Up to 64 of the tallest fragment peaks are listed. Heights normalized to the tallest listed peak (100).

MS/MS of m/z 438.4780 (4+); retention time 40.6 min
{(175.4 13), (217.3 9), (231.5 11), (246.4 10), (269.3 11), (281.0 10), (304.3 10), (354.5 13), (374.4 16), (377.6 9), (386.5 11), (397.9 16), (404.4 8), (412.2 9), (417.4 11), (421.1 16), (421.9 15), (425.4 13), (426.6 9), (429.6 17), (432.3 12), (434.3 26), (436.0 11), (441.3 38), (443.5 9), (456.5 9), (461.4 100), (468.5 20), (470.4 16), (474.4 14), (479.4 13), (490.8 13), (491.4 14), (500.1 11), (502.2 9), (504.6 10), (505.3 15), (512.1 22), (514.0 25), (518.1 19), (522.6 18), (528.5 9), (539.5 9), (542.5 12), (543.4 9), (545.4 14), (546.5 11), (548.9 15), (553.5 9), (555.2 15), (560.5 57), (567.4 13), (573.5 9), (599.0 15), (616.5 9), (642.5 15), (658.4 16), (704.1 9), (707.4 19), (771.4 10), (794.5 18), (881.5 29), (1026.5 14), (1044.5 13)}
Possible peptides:
* AKMHSSEVSSFVSKAR	near certain, 99%
Elemental formula: C74H123N23O24S | Calculated monoisotopic mass: 1749.8832 Da | Mass error: -0.2 ppm | Matched intensity: 45% | Organism: Pogona vitticeps | Observed mass: 1749.883 Da | Stretches of unproven order: A1-S5, S6-E7
What each peak is: {"461.4": "y4+", "560.5": "y5+", "441.3": "y8++", "881.5": "y8+", "434.3": "precursor-H2O++++", "707.4": "y6+", "794.5": "y7+", "374.4": "y3+", "599.0": "y11++", "642.5": "b6+ or y12++", "354.5": "y6++", "175.4": "y1+", "479.4": "b9++", "1044.5": "b10+", "542.5": "y5-H2O+", "386.5": "b7++", "436.0": "b8++", "231.5": "y4++", "246.4": "y2+", "771.4": "b7+", "281.0": "y5++"}

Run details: The biological source of the sample is Pogona vitticeps. Protease used: trypsin. Measurements were performed with Orbitrap Fusion Lumos as the instrument. The fragment scans are low resolution (about ±0.5 m/z).